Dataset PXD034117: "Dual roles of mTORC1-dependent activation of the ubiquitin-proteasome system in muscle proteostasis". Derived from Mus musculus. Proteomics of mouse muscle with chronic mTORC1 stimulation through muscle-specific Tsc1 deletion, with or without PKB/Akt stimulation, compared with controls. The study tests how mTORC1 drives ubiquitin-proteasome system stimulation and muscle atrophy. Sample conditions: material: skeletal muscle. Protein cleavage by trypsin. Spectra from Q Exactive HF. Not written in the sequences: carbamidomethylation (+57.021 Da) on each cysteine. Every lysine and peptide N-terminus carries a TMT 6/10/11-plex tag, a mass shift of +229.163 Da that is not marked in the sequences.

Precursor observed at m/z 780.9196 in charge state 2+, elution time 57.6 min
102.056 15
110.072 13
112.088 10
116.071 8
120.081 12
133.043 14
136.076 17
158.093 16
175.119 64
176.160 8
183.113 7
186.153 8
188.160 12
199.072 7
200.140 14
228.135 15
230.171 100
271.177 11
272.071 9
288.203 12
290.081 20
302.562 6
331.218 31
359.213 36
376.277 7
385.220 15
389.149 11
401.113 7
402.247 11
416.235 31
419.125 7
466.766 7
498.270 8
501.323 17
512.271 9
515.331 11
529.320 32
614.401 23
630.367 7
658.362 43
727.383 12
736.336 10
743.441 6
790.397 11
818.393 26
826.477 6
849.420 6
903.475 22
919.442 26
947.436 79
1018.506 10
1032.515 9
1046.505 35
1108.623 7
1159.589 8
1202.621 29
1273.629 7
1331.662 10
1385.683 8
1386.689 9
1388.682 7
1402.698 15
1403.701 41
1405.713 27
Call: EGIECEVINLR
Certainty: near certain, 99%
Mods: only the fixed ones | Chemical formula: C63[13C]4H114N17[15N]O22S | Precursor error: +4.2 ppm | Explained intensity: 75% | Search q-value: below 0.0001 | Source protein: Pyruvate dehydrogenase E1 component subunit beta, mitochondrial (Pdhb, Q9D051) | Residues: 259-269 | Order not shown by the fragments: none
Marked peaks: {"y1": 175.12, "y2": 288.20, "y3": 402.25, "y4": 515.33, "y5": 614.40, "y6": 743.44, "y7": 903.48, "y8": 1032.52, "y10": 1202.62, "b1": 359.21, "b2": 416.24, "b3": 529.32, "b4": 658.36, "b5": 818.39, "b6": 947.44, "b7": 1046.51, "b8": 1159.59, "b9": 1273.63, "y1-NH3": 158.09, "y2-NH3": 271.18, "y3-NH3": 385.22, "a1": 331.22, "a3": 501.32, "a4": 630.37, "a5": 790.40, "a6": 919.44, "a7": 1018.51, "IN-CO internal": 200.14, "IN internal": 228.14, "EC-H2O internal": 272.07, "EC internal": 290.08, "CEV internal": 389.15, "ECE-H2O internal": 401.11, "ECE internal": 419.13, "E immonium": 102.06, "R-NH3 immonium": 112.09, "C(cam) immonium": 133.04, "intact tag": 230.17}